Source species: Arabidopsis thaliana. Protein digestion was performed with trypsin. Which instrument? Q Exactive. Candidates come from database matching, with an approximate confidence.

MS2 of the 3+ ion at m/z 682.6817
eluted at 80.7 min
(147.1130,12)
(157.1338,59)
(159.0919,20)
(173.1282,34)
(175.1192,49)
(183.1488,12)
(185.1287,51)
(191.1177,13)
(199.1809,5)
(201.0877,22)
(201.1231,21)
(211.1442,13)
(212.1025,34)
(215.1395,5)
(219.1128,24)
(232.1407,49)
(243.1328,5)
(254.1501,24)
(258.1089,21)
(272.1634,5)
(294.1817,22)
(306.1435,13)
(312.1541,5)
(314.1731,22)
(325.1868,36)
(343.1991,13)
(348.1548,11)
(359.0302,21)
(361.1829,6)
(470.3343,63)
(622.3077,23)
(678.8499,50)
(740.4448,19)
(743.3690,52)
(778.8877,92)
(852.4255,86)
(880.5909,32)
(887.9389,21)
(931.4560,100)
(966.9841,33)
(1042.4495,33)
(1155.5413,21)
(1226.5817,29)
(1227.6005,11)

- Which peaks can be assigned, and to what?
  {"175.12": "y_1 +R", "232.14": "y_2 +G", "361.18": "y_3 +E", "622.31": "y_10++", "678.85": "y_11++ +L", "743.37": "y_12++ +E", "778.89": "y_13++ +A", "852.43": "y_14++ +F", "887.94": "y_15++ +A", "931.46": "y_16++ +S", "966.98": "y_17++ +A", "185.13": "b_2 +LA", "272.16": "b_3 +S", "343.20": "b_4 +A", "1042.45": "y_8-NH3", "1155.54": "y_9-NH3", "1226.58": "y_10-NH3", "254.15": "b_3-H2O", "325.19": "b_4-H2O", "157.13": "a_2", "173.13": "internal LS-CO", "191.12": "internal AF-CO", "201.09": "internal AE", "201.12": "internal LS", "215.14": "internal EL-CO", "219.11": "internal AF", "243.13": "internal EL", "306.14": "internal SAF", "314.17": "internal AEL", "348.15": "internal FAE"}

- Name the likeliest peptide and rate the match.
  LASAFAELALSYYREEGR
Certainty: 99%

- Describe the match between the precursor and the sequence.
  Error in ppm: +0.7 (calculated m/z 682.6812).

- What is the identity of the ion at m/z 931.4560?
  At m/z 931.4560 the ion is y_16++, which denotes the last 16 residues (SAFAELALSYYREEGR), charge 2+.

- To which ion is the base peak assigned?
  m/z 931.4560 is y_16++: the last 16 residues (SAFAELALSYYREEGR), charge 2+.

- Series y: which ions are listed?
  y1, y2, y3, y10, y11, y12, y13, y14, y15, y16 and y17.